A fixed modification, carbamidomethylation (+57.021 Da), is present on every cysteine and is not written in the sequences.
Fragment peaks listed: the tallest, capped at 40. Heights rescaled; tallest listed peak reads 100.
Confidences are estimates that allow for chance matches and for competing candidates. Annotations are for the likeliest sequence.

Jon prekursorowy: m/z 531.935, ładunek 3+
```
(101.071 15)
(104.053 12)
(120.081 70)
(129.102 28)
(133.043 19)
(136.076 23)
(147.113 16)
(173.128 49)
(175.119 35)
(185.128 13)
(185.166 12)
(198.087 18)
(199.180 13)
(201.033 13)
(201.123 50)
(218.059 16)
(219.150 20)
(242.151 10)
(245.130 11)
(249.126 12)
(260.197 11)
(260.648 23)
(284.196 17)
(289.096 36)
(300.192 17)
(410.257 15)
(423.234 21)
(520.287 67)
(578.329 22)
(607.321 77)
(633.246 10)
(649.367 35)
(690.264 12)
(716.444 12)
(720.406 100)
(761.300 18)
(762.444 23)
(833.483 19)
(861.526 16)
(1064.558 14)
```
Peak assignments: 175.119 y1; 423.234 y3; 520.287 y4; 260.648 y4^2; 607.321 y5; 720.406 y6; 833.483 y7; 1064.558 y9; 218.059 b2; 289.096 b3; 690.264 b6; 761.300 b7; 173.128 internal-LS-CO; 185.128 internal-AL; 201.123 internal-LS; 242.151 internal-LQ; 101.071 immonium Q; 120.081 immonium F; 133.043 immonium C(cam)
Candidates, best first:
- GCALQCAILSPTFR, firm
Chemical formula: C68H112N20O20S2
Bonds covered: 10 of 13
Observed mass: 1592.783 Da

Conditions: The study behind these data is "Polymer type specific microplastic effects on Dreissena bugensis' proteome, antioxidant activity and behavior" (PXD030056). Organism: Dreissena rostriformis bugensis. Recorded for this sample: material: digestive gland. Proteins were cut into peptides with trypsin. Source instrument: Q Exactive HF-X.